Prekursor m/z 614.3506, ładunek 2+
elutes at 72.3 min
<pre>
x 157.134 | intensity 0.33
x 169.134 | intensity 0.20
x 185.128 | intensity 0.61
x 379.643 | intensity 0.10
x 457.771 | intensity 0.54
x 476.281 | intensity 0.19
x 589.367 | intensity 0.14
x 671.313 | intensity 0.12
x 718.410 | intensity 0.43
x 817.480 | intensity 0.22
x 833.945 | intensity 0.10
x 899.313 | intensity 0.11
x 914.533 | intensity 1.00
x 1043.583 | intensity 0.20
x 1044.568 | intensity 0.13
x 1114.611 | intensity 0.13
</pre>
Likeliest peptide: IAEPVELSTIR (prob. 99%)
PTMs: none; Elemental formula: C54H94N14O18; Theoretical neutral mass: 1226.6871 Da; Mass error: -0.3 ppm; Share of listed intensity explained: 83%; Backbone bonds with an ion: 7 of 10; From protein: Aminopeptidase W07G4.4 (BV898_00331, A0A1W0XFR4); Order not shown by the fragments: S8-R11
Fragment ions: 157.13 = a2; 185.13 = b2; 457.77 = y8^2; 476.28 = y4; 589.37 = y5; 718.41 = y6; 817.48 = y7; 914.53 = y8; 1043.58 = y9; 1114.61 = y10

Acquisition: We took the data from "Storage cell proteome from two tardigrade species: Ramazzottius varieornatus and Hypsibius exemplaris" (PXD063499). Organisms in this study: Ramazzottius varieornatus and Hypsibius exemplaris. Sample conditions: material: storage cells; treatment: starved 48 h. The proteins were cleaved with trypsin. Data were collected with HCD fragmentation on Orbitrap Exploris 480.